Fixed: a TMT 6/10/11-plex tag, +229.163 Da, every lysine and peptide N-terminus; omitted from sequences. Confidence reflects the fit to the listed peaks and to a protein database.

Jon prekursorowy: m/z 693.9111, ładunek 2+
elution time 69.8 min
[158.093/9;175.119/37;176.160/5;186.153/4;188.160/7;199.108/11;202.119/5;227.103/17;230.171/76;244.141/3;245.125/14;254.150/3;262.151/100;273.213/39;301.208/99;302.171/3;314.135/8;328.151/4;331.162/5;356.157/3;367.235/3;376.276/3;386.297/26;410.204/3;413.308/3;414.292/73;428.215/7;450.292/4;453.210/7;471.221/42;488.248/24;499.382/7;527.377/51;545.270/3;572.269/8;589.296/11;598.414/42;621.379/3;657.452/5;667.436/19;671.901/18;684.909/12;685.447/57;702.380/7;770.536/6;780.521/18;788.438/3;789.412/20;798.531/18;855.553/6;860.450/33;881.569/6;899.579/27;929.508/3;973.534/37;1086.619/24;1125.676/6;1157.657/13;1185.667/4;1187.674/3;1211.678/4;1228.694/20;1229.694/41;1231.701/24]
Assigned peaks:
175.119 → y1 +R
262.151 → y2 +S
488.248 → y4 +PE
589.296 → y5 +T
702.380 → y6 +I
789.412 → y7 +S
860.450 → y8 +A
973.534 → y9 +L
1086.619 → y10 +I
301.208 → b1 +A
414.292 → b2 +I
527.377 → b3 +L
598.414 → b4 +A
685.447 → b5 +S
798.531 → b6 +I
899.579 → b7 +T
1125.676 → b9 +PE
158.093 → y1-NH3
244.141 → y2-H2O
245.125 → y2-NH3
471.221 → y4-NH3
572.269 → y5-NH3
667.436 → b5-H2O
780.521 → b6-H2O
881.569 → b7-H2O
273.213 → a1
386.297 → a2
499.382 → a3
657.452 → a5
770.536 → a6
684.909 → precursor-H2O 2+
199.108 → int. TP
227.103 → int. PE
302.171 → int. SIT
314.135 → int. PES
328.151 → int. TPE
230.171 → cleaved tag
Likeliest peptide: AILASITPESR (confidence 99%)
Molecular formula: C58[13C]4H108N15[15N]O19; Theoretical neutral mass: 1385.8081 Da; Precursor mass error: -0.3 ppm; Matched intensity: 83%; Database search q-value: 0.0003; Precursor neutral mass: 1385.808 Da

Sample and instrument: Sample from Drosophila melanogaster. The proteins had been digested by trypsin. MS instrument: Orbitrap Fusion | fragmentation: HCD.